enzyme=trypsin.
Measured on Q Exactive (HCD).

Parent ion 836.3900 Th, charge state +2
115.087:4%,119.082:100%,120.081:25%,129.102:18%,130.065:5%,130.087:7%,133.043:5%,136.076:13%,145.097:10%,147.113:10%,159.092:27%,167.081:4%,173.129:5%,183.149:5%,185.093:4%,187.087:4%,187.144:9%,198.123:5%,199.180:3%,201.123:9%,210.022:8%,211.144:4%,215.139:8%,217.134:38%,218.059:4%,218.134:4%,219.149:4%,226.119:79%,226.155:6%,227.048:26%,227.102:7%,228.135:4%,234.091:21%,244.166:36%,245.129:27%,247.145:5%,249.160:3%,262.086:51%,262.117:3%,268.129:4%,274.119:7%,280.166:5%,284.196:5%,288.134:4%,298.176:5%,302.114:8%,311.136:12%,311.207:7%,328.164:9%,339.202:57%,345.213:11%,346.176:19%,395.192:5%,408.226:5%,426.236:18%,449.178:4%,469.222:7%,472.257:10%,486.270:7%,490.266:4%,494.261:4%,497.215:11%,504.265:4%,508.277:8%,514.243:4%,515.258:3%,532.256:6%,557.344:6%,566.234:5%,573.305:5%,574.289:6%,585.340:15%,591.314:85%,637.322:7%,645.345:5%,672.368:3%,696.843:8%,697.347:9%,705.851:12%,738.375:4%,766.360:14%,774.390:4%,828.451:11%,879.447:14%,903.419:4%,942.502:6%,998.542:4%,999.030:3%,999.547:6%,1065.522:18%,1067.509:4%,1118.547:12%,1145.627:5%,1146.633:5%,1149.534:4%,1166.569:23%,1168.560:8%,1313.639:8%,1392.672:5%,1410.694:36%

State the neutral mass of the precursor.
1670.765 Da [(m/z − 1.00728) × 2].

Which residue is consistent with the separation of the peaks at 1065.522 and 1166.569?
The gap comes to 101.047. The residue that fits is threonine (T), residue mass 101.048.

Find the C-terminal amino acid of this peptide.
K = lysine.

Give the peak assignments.
147.113 is y1, 244.166 is y2, 345.213 is y3, 508.277 is y4, 637.322 is y5, 766.360 is y6, 879.447 is y7, 1065.522 is y8, 1166.569 is y9, 1313.639 is y10, 1410.694 is y11, 705.851 is y11(2+), 262.086 is b2, 129.102 is y1-H2O, 130.087 is y1-NH3, 226.155 is y2-H2O, 490.266 is y4-H2O, 1392.672 is y11-H2O, 696.843 is y11-H2O(2+), 234.091 is a2, 328.164 is int(PFT-H2O), 346.176 is int(PFT), 532.256 is int(PFTW), 120.081 is immonium F, 133.043 is immonium C(cam), 136.076 is immonium Y, 159.092 is immonium W, 697.347 is y11-H2O(2+) isotope

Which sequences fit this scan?
TC[Carbamidomethyl]PFTWLEEYTPK
ID confidence: 99%

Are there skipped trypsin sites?
None.

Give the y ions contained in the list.
y1, y2, y3, y4, y5, y6, y7, y8, y9, y10 and y11.

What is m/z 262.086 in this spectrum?
At m/z 262.086: b2, corresponding to the first 2 residues (TC), charge 1+.

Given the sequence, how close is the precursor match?
Theory gives m/z 836.3898; the error is then +0.2 ppm.